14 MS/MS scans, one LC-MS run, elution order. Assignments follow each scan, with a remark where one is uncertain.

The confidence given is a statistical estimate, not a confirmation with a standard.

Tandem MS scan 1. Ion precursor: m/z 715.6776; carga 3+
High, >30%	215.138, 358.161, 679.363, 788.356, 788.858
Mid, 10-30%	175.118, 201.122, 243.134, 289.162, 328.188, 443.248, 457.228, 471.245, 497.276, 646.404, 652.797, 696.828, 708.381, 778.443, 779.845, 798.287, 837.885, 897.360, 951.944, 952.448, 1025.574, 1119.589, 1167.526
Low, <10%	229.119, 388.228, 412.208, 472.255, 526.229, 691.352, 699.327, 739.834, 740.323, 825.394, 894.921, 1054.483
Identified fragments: 175.12 y1 +R, 289.16 y2 +N, 388.23 y3 +V, 679.36 y5 +PH[Carbamidomethyl], 778.44 y6 +V, 1167.53 y9 +NC[Carbamidomethyl]D, 652.80 y10^2+ +H, 739.83 y12^2+ +SS, 788.36 y13^2+ +P, 837.89 y14^2+ +V, 951.94 y16^2+ +DI, 243.13 b2 +LE, 358.16 b3 +D, 471.25 b4 +I, 779.85 y13-NH3^2+, 215.14 a2, 443.25 a4, 201.12 internal DI-CO, 229.12 internal DI, 328.19 internal DIV, 457.23 internal EDIV, 788.86 y13^2+ isotope, 952.45 y16^2+ isotope
Rank 1: LEDIVPSSHNC[Carbamidomethyl]DVPH[Carbamidomethyl]VNR
Match probability: 75%

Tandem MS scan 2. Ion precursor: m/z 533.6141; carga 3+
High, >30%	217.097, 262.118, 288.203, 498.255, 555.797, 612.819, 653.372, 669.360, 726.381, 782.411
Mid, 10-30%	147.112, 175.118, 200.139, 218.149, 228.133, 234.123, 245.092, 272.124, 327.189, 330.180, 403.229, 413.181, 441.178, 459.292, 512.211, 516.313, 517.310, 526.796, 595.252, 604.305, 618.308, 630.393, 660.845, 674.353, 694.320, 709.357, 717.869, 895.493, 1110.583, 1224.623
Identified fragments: 147.11 y1 +K, 218.15 y2 +A, 459.29 y4 +LQ, 653.37 y5 +H[Carbamidomethyl], 327.19 y5^2+, 782.41 y6 +E, 895.49 y7 +L, 1110.58 y9 +SQ, 555.80 y9^2+, 1224.62 y10 +N, 612.82 y10^2+, 669.36 y11^2+ +I, 726.38 y12^2+ +N, 262.12 b2 +FN, 200.14 y2-H2O, 604.31 y10-NH3^2+, 660.85 y11-NH3^2+, 245.09 b2-NH3, 618.31 b10-H2O^2+, 234.12 a2, 228.13 internal NI
Rank 1: FNINSQLEH[Carbamidomethyl]LQAK
Match probability: 55%

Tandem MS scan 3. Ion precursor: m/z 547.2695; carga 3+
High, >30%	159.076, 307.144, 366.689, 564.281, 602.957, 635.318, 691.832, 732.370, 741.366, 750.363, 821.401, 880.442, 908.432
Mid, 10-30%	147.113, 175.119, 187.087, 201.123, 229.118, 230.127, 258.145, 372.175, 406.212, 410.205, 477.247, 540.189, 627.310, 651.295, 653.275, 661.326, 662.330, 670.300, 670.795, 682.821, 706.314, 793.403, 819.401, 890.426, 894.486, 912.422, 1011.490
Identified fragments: 147.11 y1 +K, 307.14 y2 +C[Carbamidomethyl], 406.21 y3 +V, 477.25 y4 +A, 564.28 y5 +S, 635.32 y6 +A, 732.37 y7 +P, 366.69 y7^2+, 819.40 y8 +S, 410.21 y8^2+, 627.31 y12^2+, 691.83 y13^2+ +E, 741.37 y14^2+ +V, 159.08 b2 +SA, 258.15 b3 +V, 651.30 b6 +EE[Cation:Na]I, 750.36 b7 +V, 821.40 b8 +A, 908.43 b9 +S, 682.82 y13-H2O^2+, 793.40 a8, 880.44 a9, 201.12 internal VE-CO, 229.12 internal VE
Rank 1: SAVEEIVASPASAVC[Carbamidomethyl]K with a sodium ion in place of a proton (+21.982 Da); the site is not settled
Match probability: 90%

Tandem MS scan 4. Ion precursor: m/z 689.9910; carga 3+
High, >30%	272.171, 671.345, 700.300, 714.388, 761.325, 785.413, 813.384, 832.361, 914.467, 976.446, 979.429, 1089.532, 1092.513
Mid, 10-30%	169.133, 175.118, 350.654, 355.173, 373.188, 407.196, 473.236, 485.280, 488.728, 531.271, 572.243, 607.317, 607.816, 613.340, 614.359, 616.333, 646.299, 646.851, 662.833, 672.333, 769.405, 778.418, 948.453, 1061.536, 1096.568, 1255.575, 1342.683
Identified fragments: 175.12 y1 +R, 272.17 y2 +P, 531.27 y4 +C[Carbamidomethyl]V, 646.30 y5 +D, 761.33 y6 +D, 832.36 y7 +A, 979.43 y8 +F, 1092.51 y9 +I, 1255.58 y10 +Y, 572.24 b4, 700.30 b5 +Q, 350.65 b5^2+, 813.38 b6 +L, 407.20 b6^2+, 976.45 b7 +Y, 488.73 b7^2+, 1089.53 b8 +I, 948.45 a7, 1061.54 a8
Rank 1: [Carbamidomethyl]-RDENQLYIFADDC[Carbamidomethyl]VPR
Match probability: 50%
Lower-ranked matches: RDE[Carbamidomethyl]NQLYIFADDC[Carbamidomethyl]VPR (15%); RD[Carbamidomethyl]ENQLYIFADDC[Carbamidomethyl]VPR (5%)

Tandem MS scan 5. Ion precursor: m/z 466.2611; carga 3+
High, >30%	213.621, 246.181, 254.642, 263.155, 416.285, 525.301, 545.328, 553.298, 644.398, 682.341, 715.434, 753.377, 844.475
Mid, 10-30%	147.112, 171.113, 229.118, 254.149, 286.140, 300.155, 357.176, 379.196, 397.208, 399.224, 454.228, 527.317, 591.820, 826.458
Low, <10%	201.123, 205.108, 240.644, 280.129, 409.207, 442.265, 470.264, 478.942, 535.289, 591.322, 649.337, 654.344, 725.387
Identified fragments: 147.11 y1 +K, 246.18 y2 +V, 416.29 y4 +GI, 545.33 y5 +E, 644.40 y6 +V, 715.43 y7 +A, 844.48 y8 +E, 454.23 b4, 553.30 b5 +V, 682.34 b6 +E, 753.38 b7 +A, 527.32 y5-H2O, 826.46 y8-H2O, 535.29 b5-H2O, 525.30 a5, 654.34 a6, 171.11 internal AV, 201.12 internal VE-CO, 229.12 internal VE, 286.14 internal VEG, 300.16 internal VEA, 357.18 internal AVEG, 399.22 internal VVEA
Rank 1: KED[Dehydrated]VVEAVEGIVK
Match probability: 55%
Lower-ranked matches: KE[Dehydrated]DVVEAVEGIVK (30%)

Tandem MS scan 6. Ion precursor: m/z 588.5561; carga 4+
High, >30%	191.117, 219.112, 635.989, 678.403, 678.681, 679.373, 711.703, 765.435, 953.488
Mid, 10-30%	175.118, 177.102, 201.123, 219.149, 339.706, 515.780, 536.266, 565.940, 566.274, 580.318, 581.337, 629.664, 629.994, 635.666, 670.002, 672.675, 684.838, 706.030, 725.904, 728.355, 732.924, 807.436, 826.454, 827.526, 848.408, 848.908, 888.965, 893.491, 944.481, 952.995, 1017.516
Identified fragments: 175.12 y1 +R, 678.40 y6, 339.71 y6^2+, 765.44 y7 +S, 893.49 y8 +Q, 515.78 y9^2+ +H, 725.90 y12^2+ +H[Carbamidomethyl]IL, 807.44 y13^2+ +Y, 888.97 y14^2+ +Y, 953.00 y15^2+ +Q, 635.67 y15^3+, 1017.52 y16^2+ +E, 678.68 y16^3+, 711.70 y17^3+ +V, 219.11 b2 +AF, 944.48 y15-NH3^2+, 191.12 a2, 953.49 y15^2+ isotope
Rank 1: AFVEQYYH[Carbamidomethyl]ILHQSPGLVHR
Match probability: 65%

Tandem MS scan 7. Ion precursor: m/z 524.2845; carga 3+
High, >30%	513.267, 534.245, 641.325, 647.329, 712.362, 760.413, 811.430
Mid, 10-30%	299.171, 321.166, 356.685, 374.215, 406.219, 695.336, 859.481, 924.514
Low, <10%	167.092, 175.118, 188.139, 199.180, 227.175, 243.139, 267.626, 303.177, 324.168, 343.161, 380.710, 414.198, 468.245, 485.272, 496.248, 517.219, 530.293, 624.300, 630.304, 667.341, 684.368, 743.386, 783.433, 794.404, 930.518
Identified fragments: 175.12 y1 +R, 303.18 y2 +Q, 374.22 y3 +A, 534.25 y4 +C[Carbamidomethyl], 267.63 y4^2+, 647.33 y5 +L, 324.17 y5^2+, 760.41 y6 +L, 380.71 y6^2+, 859.48 y7 +V, 930.52 y8 +A, 299.17 b2 +[Carbamidomethyl]-LQ, 414.20 b3 +D, 513.27 b4 +V, 641.33 b5 +Q, 712.36 b6 +A, 811.43 b7 +V, 924.51 b8 +L, 517.22 y4-NH3, 630.30 y5-NH3, 743.39 y6-NH3, 624.30 b5-NH3, 695.34 b6-NH3, 794.40 b7-NH3, 485.27 a4, 684.37 a6, 783.43 a7, 199.18 internal LL-CO, 227.18 internal LL, 343.16 internal QDV
Rank 1: [Carbamidomethyl]-LQDVQAVLLC[Carbamidomethyl]AQR
Match probability: 55%

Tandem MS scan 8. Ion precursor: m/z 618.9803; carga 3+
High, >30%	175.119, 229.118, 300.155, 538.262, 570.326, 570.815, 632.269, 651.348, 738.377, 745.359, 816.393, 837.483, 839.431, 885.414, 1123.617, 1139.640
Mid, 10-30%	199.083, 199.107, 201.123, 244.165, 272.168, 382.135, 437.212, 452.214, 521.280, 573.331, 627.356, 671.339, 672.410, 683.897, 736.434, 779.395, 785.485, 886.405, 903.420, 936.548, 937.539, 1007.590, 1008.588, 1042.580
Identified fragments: 175.12 y1 +R, 437.21 y3 +FD, 538.26 y4 +T, 651.35 y5 +L, 738.38 y6 +S, 839.43 y7 +T, 632.27 b5, 745.36 b6 +L, 816.39 b7 +A, 903.42 b8 +S, 452.21 b8^2+, 885.41 b8-H2O, 886.41 b8-NH3, 300.16 internal ADL
Rank 1: [Carbamidomethyl]-KMEADLASLTSLTFDR
Match probability: 35%
Lower-ranked matches: KME[Carbamidomethyl]ADLASLTSLTFDR (15%); KM[Carbamidomethyl]EADLASLTSLTFDR (10%); KMEAD[Carbamidomethyl]LASLTSLTFDR (5%)

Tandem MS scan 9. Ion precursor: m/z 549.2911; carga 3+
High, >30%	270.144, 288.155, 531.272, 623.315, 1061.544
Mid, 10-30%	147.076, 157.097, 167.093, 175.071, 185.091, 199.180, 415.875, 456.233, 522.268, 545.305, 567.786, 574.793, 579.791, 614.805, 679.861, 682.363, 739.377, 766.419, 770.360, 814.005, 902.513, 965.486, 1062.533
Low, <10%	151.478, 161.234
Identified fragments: 1061.54 y8, 531.27 y8^2+, 574.79 y9^2+ +S, 623.32 y10^2+ +P, 679.86 y11^2+ +L, 175.07 b2 +SS, 288.16 b3 +L, 522.27 y8-H2O^2+, 614.81 y10-NH3^2+, 270.14 b3-H2O, 147.08 a2, 157.10 internal PS-CO, 185.09 internal PS
Rank 1: SSLLPSPTDLH[Carbamidomethyl]FFK
Match probability: 35%

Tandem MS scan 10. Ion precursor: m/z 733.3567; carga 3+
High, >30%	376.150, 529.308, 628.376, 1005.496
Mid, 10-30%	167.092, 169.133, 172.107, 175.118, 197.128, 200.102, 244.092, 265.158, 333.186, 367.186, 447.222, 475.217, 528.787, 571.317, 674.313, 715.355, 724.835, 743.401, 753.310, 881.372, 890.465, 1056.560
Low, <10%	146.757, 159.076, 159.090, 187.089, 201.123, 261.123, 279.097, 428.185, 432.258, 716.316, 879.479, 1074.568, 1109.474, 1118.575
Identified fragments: 175.12 y1 +R, 333.19 y3 +GT, 432.26 y4 +V, 529.31 y5 +P, 265.16 y5^2+, 628.38 y6 +V, 743.40 y7 +D, 890.47 y8 +F, 1005.50 y9 +D, 1118.58 y10 +L, 200.10 b2 +[Carbamidomethyl]-AA, 674.31 b6, 172.11 a2, 159.08 internal GT, 169.13 internal VP-CO, 197.13 internal VP, 244.09 internal DQ, 261.12 internal PY, 279.10 internal YD, 376.15 internal PYD, 475.22 internal PYDV, 753.31 internal PYDVYD
Rank 1: [Carbamidomethyl]-AAPYDVYDQLDFDVPVGTR
Match probability: 35%

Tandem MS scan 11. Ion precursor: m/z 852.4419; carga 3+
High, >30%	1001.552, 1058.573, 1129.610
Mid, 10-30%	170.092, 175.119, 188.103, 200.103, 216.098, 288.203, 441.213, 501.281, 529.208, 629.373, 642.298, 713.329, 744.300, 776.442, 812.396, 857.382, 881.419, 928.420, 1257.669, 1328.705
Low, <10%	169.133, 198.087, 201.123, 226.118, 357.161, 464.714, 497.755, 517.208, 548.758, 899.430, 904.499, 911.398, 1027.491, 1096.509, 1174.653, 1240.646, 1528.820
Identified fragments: 175.12 y1 +R, 288.20 y2 +L, 629.37 y5 +NQV, 776.44 y6 +F, 904.50 y7 +Q, 1001.55 y8 +P, 501.28 y8^2+, 1058.57 y9 +G, 1129.61 y10 +A, 1257.67 y11 +Q, 1328.71 y12 +A, 1528.82 y14 +SL, 216.10 b2 +[Carbamidomethyl]-SA, 744.30 b7, 857.38 b8 +L, 928.42 b9 +A, 1027.49 b10 +V, 1240.65 y11-NH3, 198.09 b2-H2O, 1096.51 b11-H2O, 188.10 a2, 200.10 internal AQ, 201.12 internal SL, 226.12 internal PQ, 357.16 internal PVC[Carbamidomethyl], 529.21 internal PVC[Carbamidomethyl]GD
Rank 1: [Carbamidomethyl]-SAPVC[Carbamidomethyl]GDLAVSLAQAGPQFNQVLR
Match probability: 60%

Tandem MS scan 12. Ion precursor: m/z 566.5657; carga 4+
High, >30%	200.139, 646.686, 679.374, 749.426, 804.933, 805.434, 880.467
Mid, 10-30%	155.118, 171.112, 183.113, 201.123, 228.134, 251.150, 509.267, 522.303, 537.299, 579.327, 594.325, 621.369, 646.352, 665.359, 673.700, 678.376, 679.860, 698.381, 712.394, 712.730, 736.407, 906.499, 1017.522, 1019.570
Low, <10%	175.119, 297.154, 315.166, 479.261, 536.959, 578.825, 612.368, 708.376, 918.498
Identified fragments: 175.12 y1 +R, 522.30 y4 +SLF, 621.37 y5 +V, 749.43 y6 +Q, 880.47 y7 +M, 1017.52 y8 +H, 509.27 y8^2+, 679.86 y11^2+ +LDL, 736.41 y12^2+ +L, 804.93 y13^2+ +H, 536.96 y13^3+, 918.50 y15^2+ +NL, 646.35 y16^3+ +T, 679.37 y17^3+ +V, 712.39 y18^3+ +V, 228.13 b2 +[Carbamidomethyl]-AV, 200.14 a2, 183.11 internal VT-H2O, 201.12 internal VT, 251.15 internal LH, 297.15 internal VTN-H2O, 315.17 internal VTN, 479.26 internal HLLD, 537.30 y13^3+ isotope, 646.69 y16^3+ isotope, 712.73 y18^3+ isotope, 805.43 y13^2+ isotope
Rank 1: [Carbamidomethyl]-AVVTNLHLLDLHMQVSLFR
Match probability: 70%

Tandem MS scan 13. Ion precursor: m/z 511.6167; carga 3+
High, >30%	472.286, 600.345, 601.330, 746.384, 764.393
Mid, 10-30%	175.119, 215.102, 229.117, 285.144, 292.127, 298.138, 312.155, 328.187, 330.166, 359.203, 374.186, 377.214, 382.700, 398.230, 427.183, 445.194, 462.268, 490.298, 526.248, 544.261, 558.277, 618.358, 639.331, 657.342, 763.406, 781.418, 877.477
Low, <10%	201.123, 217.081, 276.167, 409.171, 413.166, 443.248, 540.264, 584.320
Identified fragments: none
Rank 1: no reliable match

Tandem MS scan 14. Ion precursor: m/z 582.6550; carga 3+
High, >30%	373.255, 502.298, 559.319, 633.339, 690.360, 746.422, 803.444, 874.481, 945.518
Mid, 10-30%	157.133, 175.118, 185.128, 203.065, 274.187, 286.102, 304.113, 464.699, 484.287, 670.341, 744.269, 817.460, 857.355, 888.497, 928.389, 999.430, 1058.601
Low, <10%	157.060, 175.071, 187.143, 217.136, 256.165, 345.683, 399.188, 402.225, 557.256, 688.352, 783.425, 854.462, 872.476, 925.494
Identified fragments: 175.12 y1 +R, 274.19 y2 +V, 373.26 y3 +V, 502.30 y4 +E, 690.36 y5 +M[Carbamidomethyl], 345.68 y5^2+, 803.44 y6 +L, 402.23 y6^2+, 874.48 y7 +A, 945.52 y8 +A, 1058.60 y9 +L, 203.07 b2 +SD, 304.11 b3 +T, 688.35 b7, 872.48 b9 +LA, 484.29 y4-H2O, 286.10 b3-H2O, 399.19 b4-H2O, 557.26 b6-H2O, 670.34 b7-H2O, 783.43 b8-H2O, 854.46 b9-H2O, 925.49 b10-H2O, 175.07 a2, 157.13 internal IA-CO, 185.13 internal IA, 256.17 internal LAA
Rank 1: SDTIASLLAALM[Carbamidomethyl]EVVR
Match probability: 55%
Lower-ranked matches: SDTIASLLAALME[Carbamidomethyl]VVR (15%)

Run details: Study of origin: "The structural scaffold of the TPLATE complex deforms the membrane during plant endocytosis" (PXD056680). Sample from Arabidopsis thaliana. Purified TPLATE complex crosslinked with DSSO in solution, reduced, alkylated, Trypsin/LysC digested; nanoLC on 50 cm μPAC C18 column, Orbitrap Fusion Lumos data-dependent acquisition with stepped HCD. Proteolytic enzyme: trypsin.